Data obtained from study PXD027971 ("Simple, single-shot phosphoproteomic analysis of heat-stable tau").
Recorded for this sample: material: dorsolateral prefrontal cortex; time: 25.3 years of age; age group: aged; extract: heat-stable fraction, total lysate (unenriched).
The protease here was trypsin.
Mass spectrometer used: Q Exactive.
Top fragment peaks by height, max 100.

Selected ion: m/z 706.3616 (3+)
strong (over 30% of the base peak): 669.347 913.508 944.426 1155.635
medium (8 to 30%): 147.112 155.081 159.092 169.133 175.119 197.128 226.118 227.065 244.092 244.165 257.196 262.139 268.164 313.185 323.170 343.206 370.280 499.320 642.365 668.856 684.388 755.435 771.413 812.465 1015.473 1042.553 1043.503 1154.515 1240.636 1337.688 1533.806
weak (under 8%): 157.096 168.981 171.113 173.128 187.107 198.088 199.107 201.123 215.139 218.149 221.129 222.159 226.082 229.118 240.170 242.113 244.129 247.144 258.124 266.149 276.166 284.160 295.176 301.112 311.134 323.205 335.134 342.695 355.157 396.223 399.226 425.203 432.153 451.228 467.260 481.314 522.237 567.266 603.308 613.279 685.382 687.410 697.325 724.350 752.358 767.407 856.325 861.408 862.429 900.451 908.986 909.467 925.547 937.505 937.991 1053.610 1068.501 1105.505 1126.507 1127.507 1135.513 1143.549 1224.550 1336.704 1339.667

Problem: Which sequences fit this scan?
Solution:
  DQGPSVPVPPKN[Deamidated]ESPMIPAR (prob. 99%)

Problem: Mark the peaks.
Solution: [(669.347, "y(12)^2"), (1337.688, "y(12)"), (1015.473, "y(9)"), (175.119, "y(1)"), (244.092, "b(2)"), (1533.806, "y(14)"), (684.388, "y(6)"), (343.206, "y(3)"), (1240.636, "y(11)"), (771.413, "y(7)"), (227.065, "b(2)-17"), (242.113, "int(GPS)"), (900.451, "y(8)"), (937.505, "y(18)^2"), (908.986, "y(17)^2"), (767.407, "y(14)^2"), (284.160, "int(PSV)"), (266.149, "int(PSV-18)"), (226.082, "b(2)-18"), (301.112, "b(3)"), (323.205, "int(PPK)"), (342.695, "y(6)^2")]

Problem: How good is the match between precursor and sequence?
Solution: The calculated m/z comes out at 706.3614, for an error of +0.3 ppm.